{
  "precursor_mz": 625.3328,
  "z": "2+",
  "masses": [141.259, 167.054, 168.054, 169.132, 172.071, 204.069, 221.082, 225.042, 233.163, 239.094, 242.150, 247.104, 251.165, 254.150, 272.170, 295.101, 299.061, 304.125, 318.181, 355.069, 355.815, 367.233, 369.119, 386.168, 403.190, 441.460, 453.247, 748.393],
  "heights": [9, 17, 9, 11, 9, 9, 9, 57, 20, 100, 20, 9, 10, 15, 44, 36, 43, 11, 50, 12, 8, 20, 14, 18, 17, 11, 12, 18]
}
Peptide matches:
1. IFGYPVGIVGNN, more likely than not, 80%
2. another sequence or form, less likely, 20%
Precursor neutral mass: 1248.651 Da
Peaks accounted for: a2 233.163; y2 247.104; internal PVG 254.150; y3 304.125; b3 318.181; internal PVGI 367.233; y4-NH3 386.168; y4 403.190

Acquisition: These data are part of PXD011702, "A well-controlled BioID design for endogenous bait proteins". The specimen is from Homo sapiens. The study develops a BioID proximity-labelling design for endogenous p53 in which a T2A-BirA* module is knocked into the TP53 locus and a base editor converts T2A cleavage into a p53-BirA* fusion, giving isogenic control and bait populations. Endogenous-design samples are compared with forced overexpression of p53-BirA* and parental controls by label-free quantification after doxorubicin treatment, in biological triplicate. The sample was digested using trypsin. Spectra were acquired on Q Exactive. Note that fragments of known charge are reported as if singly charged.